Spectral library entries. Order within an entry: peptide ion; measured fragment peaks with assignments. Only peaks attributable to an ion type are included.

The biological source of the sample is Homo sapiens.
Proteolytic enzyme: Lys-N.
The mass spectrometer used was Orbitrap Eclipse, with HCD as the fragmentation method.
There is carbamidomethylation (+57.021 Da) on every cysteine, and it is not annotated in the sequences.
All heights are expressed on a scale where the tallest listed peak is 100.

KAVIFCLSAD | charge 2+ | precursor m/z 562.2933
120.0805 52 Imm-F
131.0812 37 internal SA-CO
133.0426 38 Imm-C(cam)
134.0444 75 y1
159.0762 64 internal SA
183.1125 18 b2-NH3
200.1391 9 b2
201.1232 10 internal LS
205.0811 83 y2
246.1264 12 internal CL-CO
274.1215 13 internal CL
281.1954 9 b3-H2O
292.1133 19 y3
299.2067 33 b3
308.1052 33 internal FC
343.1432 22 internal CLS-H2O
360.1974 21 b6^2+
361.1537 15 internal CLS
384.2950 15 a4
405.1982 9 y4
412.2903 63 b4
421.1882 28 internal IFC
451.2523 7 b8-H2O^2+
460.2597 10 b8^2+
508.2235 11 internal FCLS
531.3627 9 a5
559.3578 74 b5
719.3881 100 b6
804.4756 11 a7
832.4731 44 b7
901.4916 48 b8-H2O
919.5026 38 b8
ID confidence: secure

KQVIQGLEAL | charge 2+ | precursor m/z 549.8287
132.1015 100 y1
201.0876 14 internal EA
203.1381 78 y2
243.1336 13 internal LE
314.1693 18 y3-H2O
327.6983 17 b6^2+
356.2281 16 b3
469.3112 14 b4
597.3716 20 b5
637.3708 23 b6-NH3
654.3894 82 b6
767.4706 67 b7
896.5173 76 b8
ID confidence: secure